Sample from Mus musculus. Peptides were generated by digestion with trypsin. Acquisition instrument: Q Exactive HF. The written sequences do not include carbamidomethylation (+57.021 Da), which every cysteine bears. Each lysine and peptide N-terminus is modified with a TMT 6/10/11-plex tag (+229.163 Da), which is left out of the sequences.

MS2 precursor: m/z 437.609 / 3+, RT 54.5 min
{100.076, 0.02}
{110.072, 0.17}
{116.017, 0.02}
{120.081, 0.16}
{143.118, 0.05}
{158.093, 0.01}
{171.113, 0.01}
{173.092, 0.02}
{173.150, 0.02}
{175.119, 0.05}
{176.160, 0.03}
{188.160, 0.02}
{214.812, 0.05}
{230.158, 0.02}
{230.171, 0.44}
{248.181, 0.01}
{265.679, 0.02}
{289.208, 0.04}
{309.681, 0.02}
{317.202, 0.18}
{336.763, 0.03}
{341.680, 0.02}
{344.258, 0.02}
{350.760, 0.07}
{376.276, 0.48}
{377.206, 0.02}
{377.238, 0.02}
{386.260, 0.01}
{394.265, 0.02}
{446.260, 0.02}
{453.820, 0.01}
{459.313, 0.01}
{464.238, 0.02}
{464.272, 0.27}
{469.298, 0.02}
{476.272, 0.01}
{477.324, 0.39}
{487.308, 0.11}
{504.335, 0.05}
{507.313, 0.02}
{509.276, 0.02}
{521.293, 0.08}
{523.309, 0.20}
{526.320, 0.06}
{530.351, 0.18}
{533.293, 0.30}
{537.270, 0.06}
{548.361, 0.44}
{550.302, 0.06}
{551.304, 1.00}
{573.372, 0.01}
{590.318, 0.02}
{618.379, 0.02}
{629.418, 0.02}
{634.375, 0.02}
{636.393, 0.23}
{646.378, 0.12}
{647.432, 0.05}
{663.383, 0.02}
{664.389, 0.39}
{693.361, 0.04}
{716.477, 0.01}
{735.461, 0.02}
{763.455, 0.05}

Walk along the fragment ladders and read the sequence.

A neutral mass of 1309.805 Da follows from the precursor at m/z 437.609 with charge 3+.

y fragments, read from the C-terminus, starting with one water and one proton (19.018):
y1 376.276: +357.258 = K(+229.16)
y2 477.324: +101.048 = T
y3 548.361: +71.037 = A
y4 647.432: +99.071 = V
Interval from the last y ion to the full peptide (MH+): 663.38 = a gap, left open

b series | from N-terminus | start H+ (1.007):
b1 317.202: +316.195 = S with the terminal +229.16
b2 464.272: +147.070 = F
b3 551.304: +87.032 = S
b4 664.389: +113.085 = L/I
b5 763.455: +99.066 = V
Delta (MH+ - H2O - last b): 529.35 = a gap, left open

The match is the peptide SFSLVATK. Its calculated mass is 1309.801 Da. Note that the steps do not separate L from I.

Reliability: 99%
Fragment ions: imm. F (120.081); internal VA-CO (143.118); internal VA (171.113); internal AT (173.092); y2-H2O++ (230.158); whole tag (230.171); y3-H2O++ (265.679); a1 (289.208); b1 (317.202); y1 (376.276); b2-H2O (446.260); y2-H2O (459.313); b2 (464.272); y2 (477.324); a3 (523.309); y3-H2O (530.351); b3-H2O (533.293); y3 (548.361); b3 (551.304); y4-H2O (629.418); a4 (636.393); b4-H2O (646.378); y4 (647.432); b4 (664.389); a5 (735.461); b5 (763.455)